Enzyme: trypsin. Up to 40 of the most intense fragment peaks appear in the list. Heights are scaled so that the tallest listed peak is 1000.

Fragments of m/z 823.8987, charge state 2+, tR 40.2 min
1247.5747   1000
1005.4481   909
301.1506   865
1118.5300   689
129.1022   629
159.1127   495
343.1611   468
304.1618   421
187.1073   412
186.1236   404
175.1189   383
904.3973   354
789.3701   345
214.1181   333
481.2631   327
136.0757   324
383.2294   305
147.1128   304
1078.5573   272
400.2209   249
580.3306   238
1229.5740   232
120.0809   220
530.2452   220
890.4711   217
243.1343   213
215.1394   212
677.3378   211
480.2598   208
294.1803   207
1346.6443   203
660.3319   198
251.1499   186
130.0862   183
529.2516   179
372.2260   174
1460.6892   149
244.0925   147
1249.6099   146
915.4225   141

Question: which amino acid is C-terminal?
That is arginine (R).

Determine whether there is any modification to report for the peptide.
No modifications to list.

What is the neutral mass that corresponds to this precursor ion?
First m/z − 1.00728, then × 2: 1645.783 Da.

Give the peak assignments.
* 175.1189 = y(1)
* 304.1618 = y(2)
* 660.3319 = y(5)
* 789.3701 = y(6)
* 904.3973 = y(7)
* 1005.4481 = y(8)
* 1118.5300 = y(9)
* 1247.5747 = y(10)
* 1346.6443 = y(11)
* 1460.6892 = y(12)
* 187.1073 = b(2)
* 301.1506 = b(3)
* 400.2209 = b(4)
* 1229.5740 = y(10)-H2O
* 159.1127 = a(2)
* 372.2260 = a(4)
* 186.1236 = int(VN-CO)
* 214.1181 = int(VN)
* 215.1394 = int(LT)
* 243.1343 = int(EL)
* 343.1611 = int(NVE)

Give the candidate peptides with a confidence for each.
SVNVELTDEQLDER
Probability: 0.99
Not ruled out: nothing close

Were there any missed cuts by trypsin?
No, none.

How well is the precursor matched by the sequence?
Expected m/z 823.8970; deviation +2.0 ppm.